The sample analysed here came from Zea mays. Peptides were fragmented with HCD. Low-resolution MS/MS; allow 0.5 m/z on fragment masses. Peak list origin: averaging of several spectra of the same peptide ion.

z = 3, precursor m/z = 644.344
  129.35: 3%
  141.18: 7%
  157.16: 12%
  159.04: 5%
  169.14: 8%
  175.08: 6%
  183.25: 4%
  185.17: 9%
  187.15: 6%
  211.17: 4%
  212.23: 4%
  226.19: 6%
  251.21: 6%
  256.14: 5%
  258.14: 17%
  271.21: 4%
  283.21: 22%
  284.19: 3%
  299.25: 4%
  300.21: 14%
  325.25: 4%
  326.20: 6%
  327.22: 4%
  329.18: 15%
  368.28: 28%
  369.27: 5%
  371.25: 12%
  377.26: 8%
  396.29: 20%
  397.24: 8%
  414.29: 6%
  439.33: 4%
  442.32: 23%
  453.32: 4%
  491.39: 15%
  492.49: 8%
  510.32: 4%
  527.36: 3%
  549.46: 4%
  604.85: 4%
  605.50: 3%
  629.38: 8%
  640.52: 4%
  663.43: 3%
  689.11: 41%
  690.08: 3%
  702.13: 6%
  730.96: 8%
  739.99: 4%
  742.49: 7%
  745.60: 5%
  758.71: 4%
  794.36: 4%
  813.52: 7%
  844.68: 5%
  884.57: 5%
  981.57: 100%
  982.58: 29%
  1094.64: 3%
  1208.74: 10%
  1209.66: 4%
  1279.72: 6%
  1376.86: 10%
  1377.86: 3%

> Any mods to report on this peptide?
No, nothing to report.

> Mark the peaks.
175.08: y1, 377.26: y3, 629.38: y5, 742.49: y6, 884.57: y8, 981.57: y9, 1094.64: y10, 1208.74: y12, 604.85: y12 2+, 1279.72: y13, 640.52: y13 2+, 1376.86: y14, 689.11: y14 2+, 745.60: y15 2+, 185.17: b2, 300.21: b3, 371.25: b4, 442.32: b5, 283.21: b3-NH3, 414.29: a5, 527.36: a6, 157.16: y1-H2O or a2, 491.39: y9 2+ or y15-H2O 3+, 982.58: y9 isotope, 1209.66: y12 isotope, 1377.86: y14 isotope

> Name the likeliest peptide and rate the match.
1. ALDAAIPAGGLPAALHDAMR - 0.99